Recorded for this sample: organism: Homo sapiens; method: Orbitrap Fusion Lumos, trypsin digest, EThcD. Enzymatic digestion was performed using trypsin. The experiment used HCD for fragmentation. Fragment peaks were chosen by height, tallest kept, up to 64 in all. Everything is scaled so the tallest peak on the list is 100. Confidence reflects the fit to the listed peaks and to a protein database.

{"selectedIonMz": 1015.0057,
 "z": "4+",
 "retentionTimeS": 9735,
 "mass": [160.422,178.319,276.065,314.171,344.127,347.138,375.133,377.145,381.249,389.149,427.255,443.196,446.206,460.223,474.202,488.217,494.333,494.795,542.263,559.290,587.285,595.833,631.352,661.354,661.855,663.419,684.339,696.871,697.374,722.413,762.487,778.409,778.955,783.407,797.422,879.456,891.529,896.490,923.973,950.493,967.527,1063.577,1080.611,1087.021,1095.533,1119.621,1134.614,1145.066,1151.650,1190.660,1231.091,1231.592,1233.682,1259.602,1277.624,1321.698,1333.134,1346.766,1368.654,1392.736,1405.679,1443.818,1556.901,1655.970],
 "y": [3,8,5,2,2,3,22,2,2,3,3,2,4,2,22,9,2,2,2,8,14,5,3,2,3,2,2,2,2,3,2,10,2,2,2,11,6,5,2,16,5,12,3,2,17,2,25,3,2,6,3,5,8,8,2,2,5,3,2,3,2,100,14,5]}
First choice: LSLVHIVEPMAMAFGGDVPMDLSQLQQQQFDQAKER
Confidence in the match: fairly confident, 90%
Mods: none | Formula: C177H282N48O55S3 | Calculated monoisotopic mass: 4055.9907 Da | Precursor mass error: +0.7 ppm | Matched intensity: 21% | Order not fixed by the main ion series: L1-I6, G16-D17, P19-D21, L22-L25, Q27-D31, Q32-R36
Peak identities: 494.795 [b9++], 595.833 [b11++], 631.352 [y5], 661.354 [b12++], 661.855 [b12++ isotope], 663.419 [b6], 696.871 [b13++], 697.374 [b13++ isotope], 762.487 [b7], 891.529 [b8], 923.973 [y15++], 1087.021 [y18-NH3++], 1095.533 [y18++], 1119.621 [b10], 1145.066 [y19++], 1190.660 [b11], 1231.091 [y21++], 1231.592 [y21++ isotope], 1259.602 [y22++], 1277.624 [y10], 1321.698 [b12], 1333.134 [y23++], 1368.654 [y24++], 1392.736 [b13], 1405.679 [y11]
Probable second peptide in the scan: C[+57.0215]DVVLPLVAIATPIEYTR (2+, m/z 1015.56): 276.065 [b2], 375.133 [b3], 474.202 [b4], 587.285 [b5], 684.339 [b6], 778.409 [y6], 797.422 [b7], 879.456 [y7], 896.490 [b8], 950.493 [y8], 967.527 [b9], 1063.577 [y9], 1080.611 [b10], 1134.614 [y10], 1151.650 [b11], 1233.682 [y11], 1346.766 [y12], 1443.818 [y13], 1556.901 [y14], 1655.970 [y15]